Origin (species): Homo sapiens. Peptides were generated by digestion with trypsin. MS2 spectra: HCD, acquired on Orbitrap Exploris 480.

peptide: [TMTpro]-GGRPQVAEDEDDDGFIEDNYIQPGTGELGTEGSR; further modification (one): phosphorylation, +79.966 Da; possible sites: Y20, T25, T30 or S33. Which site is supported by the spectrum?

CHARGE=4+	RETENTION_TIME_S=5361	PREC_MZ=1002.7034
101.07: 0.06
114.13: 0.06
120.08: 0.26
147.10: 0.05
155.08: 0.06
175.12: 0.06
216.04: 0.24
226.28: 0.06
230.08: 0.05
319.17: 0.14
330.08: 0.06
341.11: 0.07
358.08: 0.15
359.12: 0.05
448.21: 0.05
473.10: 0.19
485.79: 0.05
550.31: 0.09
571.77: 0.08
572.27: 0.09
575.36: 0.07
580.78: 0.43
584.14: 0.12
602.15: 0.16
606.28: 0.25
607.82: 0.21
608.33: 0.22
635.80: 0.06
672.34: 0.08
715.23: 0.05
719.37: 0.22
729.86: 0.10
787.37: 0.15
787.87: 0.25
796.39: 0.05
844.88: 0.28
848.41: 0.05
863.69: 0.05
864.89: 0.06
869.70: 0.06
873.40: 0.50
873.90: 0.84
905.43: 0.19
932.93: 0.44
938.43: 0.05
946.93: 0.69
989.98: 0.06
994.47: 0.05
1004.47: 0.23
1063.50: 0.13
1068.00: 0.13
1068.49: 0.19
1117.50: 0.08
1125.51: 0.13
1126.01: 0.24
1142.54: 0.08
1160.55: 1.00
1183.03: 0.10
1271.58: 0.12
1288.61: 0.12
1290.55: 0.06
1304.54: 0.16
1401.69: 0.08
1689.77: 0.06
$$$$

Fits Y20, not T25: y12²⁺ at 580.78, y11 at 1063.50 and y12 at 1160.55. The ion evidence from y12²⁺ at 580.78, y6 at 606.28 and y12 at 1160.55 matches a modified Y20 and not a modification on T30. The signal assigned to y12²⁺ at 580.78, y6 at 606.28 and y12 at 1160.55 is compatible with Y20 and not with S33. The site of modification is Y20; the peptide is [TMTpro]-GGRPQVAEDEDDDGFIEDNY[Phospho]IQPGTGELGTEGSR.

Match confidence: 99%
Explained peaks: 175.12 y1, 319.17 y3, 448.21 y4, 606.28 y6, 719.37 y7, 848.41 y8, 905.43 y9, 1063.50 y11, 1160.55 y12, 580.78 y12²⁺, 1288.61 y13, 1401.69 y14, 575.36 b3, 485.79 b7²⁺, 550.31 b8²⁺, 607.82 b9²⁺, 672.34 b10²⁺, 729.86 b11²⁺, 787.37 b12²⁺, 844.88 b13²⁺, 873.40 b14²⁺, 946.93 b15²⁺, 1068.00 b17²⁺, 1125.51 b18²⁺, 1142.54 y12-H2O, 571.77 y12-H2O²⁺, 1271.58 y13-NH3, 635.80 y13-H2O²⁺, 994.47 b16-H2O²⁺, 155.08 PG internal, 230.08 DN internal, 330.08 NY[Phospho]-CO internal, 341.11 EDN-H2O internal, 358.08 NY[Phospho] internal, 359.12 EDN internal, 473.10 DNY[Phospho] internal, 602.15 EDNY[Phospho] internal, 101.07 imm Q, 120.08 imm F, 216.04 imm Y(ph), 572.27 y12-H2O²⁺ isotope, 608.33 b9²⁺ isotope, 787.87 b12²⁺ isotope, 873.90 b14²⁺ isotope, 1068.49 b17²⁺ isotope, 1126.01 b18²⁺ isotope